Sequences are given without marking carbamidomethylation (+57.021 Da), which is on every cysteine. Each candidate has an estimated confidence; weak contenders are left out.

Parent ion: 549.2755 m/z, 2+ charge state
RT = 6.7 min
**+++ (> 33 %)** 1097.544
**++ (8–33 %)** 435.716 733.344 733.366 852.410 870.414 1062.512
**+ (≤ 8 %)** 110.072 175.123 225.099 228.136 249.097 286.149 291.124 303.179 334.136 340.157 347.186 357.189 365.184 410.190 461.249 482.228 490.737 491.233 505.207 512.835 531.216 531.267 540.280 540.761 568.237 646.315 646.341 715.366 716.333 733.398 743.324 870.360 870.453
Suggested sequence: VQHSNASAQR - firm
PTMs: none; Calculated monoisotopic mass: 1096.5374 Da; Backbone bonds with an ion: 5 of 9; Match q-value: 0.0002; Order not fixed by the main ion series: V1-Q2, S4-A6, S7-A8
Ions assigned:
| m/z | ion |
|---|---|
| 110.07 | imm H |
| 175.12 | y1 |
| 228.14 | b2 |
| 286.15 | y2-NH3 |
| 303.18 | y2 |
| 347.19 | b3-H2O |
| 357.19 | y3-NH3 |
| 435.72 | y8++ |
| 461.25 | y4 |
| 490.74 | y9-H2O++ |
| 491.23 | y9-NH3++ |
| 540.28 | p-H2O++ |
| 540.76 | p-NH3++ |
| 716.33 | y7-NH3 |
| 733.37 | y7 |
| 852.41 | y8-H2O |
| 870.41 | y8 |
| 1097.54 | p |

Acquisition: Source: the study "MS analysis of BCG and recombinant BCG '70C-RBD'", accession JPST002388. Sample details: organism: Mycobacterium bovis BCG; medium: Sauton medium; extract: SDS-PAGE gel band, in-gel trypsin digest. Digestion protease: trypsin. The instrument in this experiment was TripleTOF 5600.